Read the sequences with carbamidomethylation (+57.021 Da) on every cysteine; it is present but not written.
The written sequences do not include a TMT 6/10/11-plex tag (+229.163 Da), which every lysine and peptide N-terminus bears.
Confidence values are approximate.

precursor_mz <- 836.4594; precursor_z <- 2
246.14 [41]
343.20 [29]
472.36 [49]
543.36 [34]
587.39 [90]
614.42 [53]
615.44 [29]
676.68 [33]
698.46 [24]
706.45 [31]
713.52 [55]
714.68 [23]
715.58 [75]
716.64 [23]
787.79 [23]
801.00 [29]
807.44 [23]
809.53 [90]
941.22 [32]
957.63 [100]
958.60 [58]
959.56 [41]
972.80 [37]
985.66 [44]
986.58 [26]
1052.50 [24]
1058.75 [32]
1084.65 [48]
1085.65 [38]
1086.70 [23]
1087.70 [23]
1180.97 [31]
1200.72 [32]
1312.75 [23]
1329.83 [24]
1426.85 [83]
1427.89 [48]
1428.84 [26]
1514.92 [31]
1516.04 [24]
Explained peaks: 246.14 -> y2 +AR, 587.39 -> y5 +IID, 715.58 -> y6 +Q, 959.56 -> y8 +ED, 1058.75 -> y9 +V, 1200.72 -> y11 +AA, 1329.83 -> y12 +E, 472.36 -> b2 +LE, 543.36 -> b3 +A, 614.42 -> b4 +A, 713.52 -> b5 +V, 957.63 -> b7 +ED, 1426.85 -> b11, 698.46 -> y6-NH3, 1312.75 -> y12-NH3, 343.20 -> b1 or y3-H2O, 714.68 -> b5 13C, 716.64 -> y6 13C, 958.60 -> b7 13C, 1427.89 -> b11 13C
Best hit: LEAAVEDQIIDAR - 0.99
Mods: only the fixed ones
Calculated monoisotopic mass: 1670.9042 Da
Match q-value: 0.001
Protein match: Trichohyalin-plectin-homology domain-containing protein (PCAL00307_LOCUS22126, A0A7S4A7V2)
Protein positions: 247-259
Precursor neutral mass: 1670.904 Da

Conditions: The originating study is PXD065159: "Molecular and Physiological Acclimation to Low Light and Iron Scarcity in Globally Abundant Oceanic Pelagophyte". Sampled organism(s): Pelagomonas calceolata. Enzyme used for proteolysis: trypsin. Setup: LTQ Orbitrap Velos, CID. Low-resolution MS/MS; allow 0.5 m/z on fragment masses.